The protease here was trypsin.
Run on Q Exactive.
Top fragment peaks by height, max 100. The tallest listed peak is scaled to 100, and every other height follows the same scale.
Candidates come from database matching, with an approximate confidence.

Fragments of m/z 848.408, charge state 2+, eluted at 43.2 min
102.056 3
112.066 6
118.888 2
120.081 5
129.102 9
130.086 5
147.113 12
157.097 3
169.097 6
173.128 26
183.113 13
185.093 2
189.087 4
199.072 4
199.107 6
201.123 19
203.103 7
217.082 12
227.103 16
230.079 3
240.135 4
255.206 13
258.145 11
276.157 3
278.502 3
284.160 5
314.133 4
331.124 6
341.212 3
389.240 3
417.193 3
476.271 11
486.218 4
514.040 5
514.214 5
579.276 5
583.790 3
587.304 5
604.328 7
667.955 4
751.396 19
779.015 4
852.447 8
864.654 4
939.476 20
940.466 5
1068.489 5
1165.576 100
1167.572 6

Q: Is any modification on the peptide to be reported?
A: Modifications to report: none.

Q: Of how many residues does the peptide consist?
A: Residue count: 15.

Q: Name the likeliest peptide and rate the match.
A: VTTDNPESTFQSLEK
How sure: 99%

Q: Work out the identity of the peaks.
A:
102.056 immonium E
120.081 immonium F
129.102 y1-H2O
130.086 y1-NH3
147.113 y1
173.128 a2
183.113 b2-H2O
185.093 TT-H2O internal
189.087 ST internal
199.072 TD-H2O internal
199.107 PE-CO internal
201.123 b2
203.103 TT internal
217.082 TD internal
227.103 PE internal
230.079 DN internal
258.145 y2-H2O
276.157 y2
284.160 b3-H2O
314.133 PES internal
331.124 TDN internal
389.240 y3
417.193 b4
476.271 y4
514.214 b5-NH3
587.304 y5-NH3
604.328 y5
751.396 y6
852.447 y7
939.476 y8
1165.576 y10

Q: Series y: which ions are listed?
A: y1, y2, y3, y4, y5, y6, y7, y8 and y10.

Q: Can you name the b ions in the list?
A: b2 and b4.